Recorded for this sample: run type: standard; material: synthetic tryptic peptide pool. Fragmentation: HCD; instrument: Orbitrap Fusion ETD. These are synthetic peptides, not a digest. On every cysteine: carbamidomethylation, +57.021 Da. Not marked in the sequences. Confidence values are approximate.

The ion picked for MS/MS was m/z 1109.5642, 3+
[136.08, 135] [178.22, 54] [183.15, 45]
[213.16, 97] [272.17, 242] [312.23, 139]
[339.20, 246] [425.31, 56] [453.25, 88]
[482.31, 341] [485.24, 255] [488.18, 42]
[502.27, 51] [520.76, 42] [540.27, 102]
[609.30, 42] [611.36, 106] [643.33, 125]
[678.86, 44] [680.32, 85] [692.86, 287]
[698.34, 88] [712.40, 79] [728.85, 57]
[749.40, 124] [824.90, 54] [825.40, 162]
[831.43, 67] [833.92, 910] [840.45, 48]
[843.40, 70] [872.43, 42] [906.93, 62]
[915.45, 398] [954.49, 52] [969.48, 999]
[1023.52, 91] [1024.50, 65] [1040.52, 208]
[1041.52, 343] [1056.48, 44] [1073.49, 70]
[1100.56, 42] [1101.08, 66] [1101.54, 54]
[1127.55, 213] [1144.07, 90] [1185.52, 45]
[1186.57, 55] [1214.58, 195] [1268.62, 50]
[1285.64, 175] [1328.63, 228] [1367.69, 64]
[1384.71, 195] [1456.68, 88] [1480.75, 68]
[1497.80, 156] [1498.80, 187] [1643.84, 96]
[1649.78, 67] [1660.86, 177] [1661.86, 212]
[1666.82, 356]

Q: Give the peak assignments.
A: 272.17 [y2], 482.31 [y4], 712.40 [y6], 872.43 [y7], 969.48 [y8], 485.24 [y8^2], 1040.52 [y9], 520.76 [y9^2], 1127.55 [y10], 1214.58 [y11], 1328.63 [y12], 1456.68 [y13], 728.85 [y13^2], 1666.82 [y15], 833.92 [y15^2], 915.45 [y16^2], 213.16 [b2], 312.23 [b3], 840.45 [b8], 954.49 [b9], 1041.52 [b10], 1285.64 [b12], 1384.71 [b13], 1497.80 [b14], 1660.86 [b15], 824.90 [y15-H2O^2], 825.40 [y15-NH3^2], 906.93 [y16-NH3^2], 1024.50 [b10-NH3], 1268.62 [b12-NH3], 1367.69 [b13-NH3], 1643.84 [b15-NH3], 339.20 [int PLQ], 453.25 [int PLQN], 488.18 [int PCTE], 502.27 [int YPLQ], 136.08 [immonium Y], 1498.80 [b14 13C], 1661.86 [b15 13C]

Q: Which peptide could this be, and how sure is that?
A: VLVLDANDNSPFVLYPLQNSSAPCTEPLPR [0.99]

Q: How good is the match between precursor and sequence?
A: We calculate m/z 1109.5624, so the error is +1.7 ppm.